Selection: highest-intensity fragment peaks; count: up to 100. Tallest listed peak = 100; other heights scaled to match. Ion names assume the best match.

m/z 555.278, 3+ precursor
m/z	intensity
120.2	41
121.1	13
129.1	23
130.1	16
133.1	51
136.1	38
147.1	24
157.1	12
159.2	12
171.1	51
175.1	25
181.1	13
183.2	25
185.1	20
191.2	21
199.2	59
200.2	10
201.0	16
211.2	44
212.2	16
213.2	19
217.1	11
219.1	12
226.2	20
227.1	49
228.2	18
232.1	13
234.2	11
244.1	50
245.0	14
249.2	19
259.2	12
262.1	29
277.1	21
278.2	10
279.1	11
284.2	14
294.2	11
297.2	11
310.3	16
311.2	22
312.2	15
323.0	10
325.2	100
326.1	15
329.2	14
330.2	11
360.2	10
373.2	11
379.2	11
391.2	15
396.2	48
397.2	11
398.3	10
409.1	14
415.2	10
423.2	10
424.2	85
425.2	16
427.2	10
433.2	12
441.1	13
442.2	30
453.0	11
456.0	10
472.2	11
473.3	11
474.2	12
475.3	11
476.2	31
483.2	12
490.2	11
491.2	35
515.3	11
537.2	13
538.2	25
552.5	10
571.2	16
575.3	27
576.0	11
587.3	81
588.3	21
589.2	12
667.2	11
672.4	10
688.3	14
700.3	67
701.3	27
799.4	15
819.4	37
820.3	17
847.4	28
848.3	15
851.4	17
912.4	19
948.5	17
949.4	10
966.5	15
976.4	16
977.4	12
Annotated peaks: -
Match: unidentified
Measured neutral mass: 1662.812 Da

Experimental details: The origin of the sample is Mus musculus. Instrument | Orbitrap Fusion Lumos. Fragment m/z values are accurate only to about 0.5.